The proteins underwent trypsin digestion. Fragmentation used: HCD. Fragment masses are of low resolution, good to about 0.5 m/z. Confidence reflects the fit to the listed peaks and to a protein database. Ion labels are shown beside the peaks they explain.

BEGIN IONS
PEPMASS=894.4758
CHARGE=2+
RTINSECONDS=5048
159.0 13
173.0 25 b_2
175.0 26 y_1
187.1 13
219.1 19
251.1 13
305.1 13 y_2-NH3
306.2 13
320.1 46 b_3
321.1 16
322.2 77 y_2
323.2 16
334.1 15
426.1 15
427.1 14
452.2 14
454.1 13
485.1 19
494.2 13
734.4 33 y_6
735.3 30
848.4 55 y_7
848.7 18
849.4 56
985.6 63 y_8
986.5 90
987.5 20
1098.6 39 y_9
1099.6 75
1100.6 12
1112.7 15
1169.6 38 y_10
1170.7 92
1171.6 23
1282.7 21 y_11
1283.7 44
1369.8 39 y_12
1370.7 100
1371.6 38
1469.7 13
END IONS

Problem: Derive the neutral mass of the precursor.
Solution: M = (m/z − 1.00728) × 2 = 1786.937 Da.

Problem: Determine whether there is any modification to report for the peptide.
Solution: No, none.

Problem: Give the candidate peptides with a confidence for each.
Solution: GDFVSLALHNGLLEFR
How sure: 99%

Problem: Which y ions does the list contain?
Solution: y1, y2, y6, y7, y8, y9, y10, y11 and y12.

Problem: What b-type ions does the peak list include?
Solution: b2 and b3.

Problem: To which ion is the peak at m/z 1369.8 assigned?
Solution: m/z: 1369.8 | Ion: y_12 | Description: the last 12 residues (SLALHNGLLEFR), charge 1+

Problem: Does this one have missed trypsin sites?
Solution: Zero.